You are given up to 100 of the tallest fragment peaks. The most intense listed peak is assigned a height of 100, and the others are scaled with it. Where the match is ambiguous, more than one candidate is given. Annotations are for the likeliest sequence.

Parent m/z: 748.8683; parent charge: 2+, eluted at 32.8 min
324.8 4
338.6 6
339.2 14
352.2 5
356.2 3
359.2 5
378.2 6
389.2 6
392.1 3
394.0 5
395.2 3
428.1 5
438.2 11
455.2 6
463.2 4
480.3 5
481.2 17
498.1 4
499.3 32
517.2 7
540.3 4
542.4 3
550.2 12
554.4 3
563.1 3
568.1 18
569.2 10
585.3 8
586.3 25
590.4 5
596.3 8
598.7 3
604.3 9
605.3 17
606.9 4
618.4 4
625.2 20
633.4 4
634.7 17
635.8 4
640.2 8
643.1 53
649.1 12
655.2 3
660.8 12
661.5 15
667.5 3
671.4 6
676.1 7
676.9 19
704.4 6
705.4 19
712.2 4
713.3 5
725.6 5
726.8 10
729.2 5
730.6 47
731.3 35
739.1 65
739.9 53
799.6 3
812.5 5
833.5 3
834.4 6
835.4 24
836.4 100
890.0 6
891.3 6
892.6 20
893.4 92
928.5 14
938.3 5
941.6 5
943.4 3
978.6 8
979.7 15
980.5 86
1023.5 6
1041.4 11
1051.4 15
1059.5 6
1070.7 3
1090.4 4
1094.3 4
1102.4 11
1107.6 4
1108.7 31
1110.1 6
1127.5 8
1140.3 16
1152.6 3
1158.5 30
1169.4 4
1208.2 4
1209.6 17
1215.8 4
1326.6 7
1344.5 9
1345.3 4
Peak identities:
339.2 y3
389.2 b4
428.1 b5-H2O
438.2 y4
499.3 b6-H2O
517.2 b6
585.3 y5
586.3 b7-H2O
604.3 b7
605.3 y13 2+
625.2 y6-NH3
660.8 y14-H2O 2+
836.4 y8
893.4 y9
980.5 y10
1041.4 b12-H2O
1051.4 y11
1059.5 b12
1108.7 y12
1158.5 b13
1209.6 y13
1326.6 b15-H2O
1344.5 b15
Candidates:
  TGETGASGPPGFVGEK[+6.0201]	near certain, 99%
Calculated mass: 1495.7250 Da
Precursor error: -2.0 ppm
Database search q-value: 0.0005
Observed mass: 1495.722 Da
Order not fixed by the main ion series: T1-E3, P9-G11, G14-E15

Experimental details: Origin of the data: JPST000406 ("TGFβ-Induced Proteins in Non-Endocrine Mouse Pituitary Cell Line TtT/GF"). organism=Mus musculus. Experimental condition: strain: TtT/GF; material: cultured cells; silac mix: vehicle (light) and TGFβ (heavy); fraction: fraction 4. Protein digestion was performed with trypsin. What were the spectra measured on? LTQ Orbitrap. Fragment tolerance: 0.5 m/z.